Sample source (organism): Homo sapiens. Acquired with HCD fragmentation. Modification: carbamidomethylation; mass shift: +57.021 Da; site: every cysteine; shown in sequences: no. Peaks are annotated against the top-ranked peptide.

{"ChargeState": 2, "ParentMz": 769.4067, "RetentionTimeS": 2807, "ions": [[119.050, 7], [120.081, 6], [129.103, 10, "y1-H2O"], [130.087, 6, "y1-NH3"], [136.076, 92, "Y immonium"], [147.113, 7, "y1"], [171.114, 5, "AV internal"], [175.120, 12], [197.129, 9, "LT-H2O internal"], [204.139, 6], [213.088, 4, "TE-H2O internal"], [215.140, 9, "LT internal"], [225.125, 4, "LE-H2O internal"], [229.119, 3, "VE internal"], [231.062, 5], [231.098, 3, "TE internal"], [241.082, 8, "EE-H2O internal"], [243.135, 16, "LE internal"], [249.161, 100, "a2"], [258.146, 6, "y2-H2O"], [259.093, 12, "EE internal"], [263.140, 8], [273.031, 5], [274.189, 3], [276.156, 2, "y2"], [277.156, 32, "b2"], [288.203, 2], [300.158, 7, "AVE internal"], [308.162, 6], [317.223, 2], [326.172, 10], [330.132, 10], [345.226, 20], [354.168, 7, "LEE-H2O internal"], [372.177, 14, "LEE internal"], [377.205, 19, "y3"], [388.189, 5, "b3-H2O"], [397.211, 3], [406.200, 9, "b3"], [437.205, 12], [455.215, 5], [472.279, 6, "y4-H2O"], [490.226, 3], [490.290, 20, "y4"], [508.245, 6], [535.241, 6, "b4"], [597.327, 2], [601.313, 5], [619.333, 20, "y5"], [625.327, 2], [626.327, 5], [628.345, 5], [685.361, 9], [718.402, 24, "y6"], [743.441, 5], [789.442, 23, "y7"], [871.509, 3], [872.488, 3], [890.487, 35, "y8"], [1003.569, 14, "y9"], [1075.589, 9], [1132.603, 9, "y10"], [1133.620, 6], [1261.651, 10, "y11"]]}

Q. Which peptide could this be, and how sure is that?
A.
1) YLEELTAVELTEK	high, 99%

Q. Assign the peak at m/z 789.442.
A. That peak, m/z 789.442, is y7: the last 7 residues (AVELTEK), charge 1+.

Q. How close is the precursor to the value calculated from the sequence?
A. We calculate m/z 769.4034, so the error is +4.3 ppm.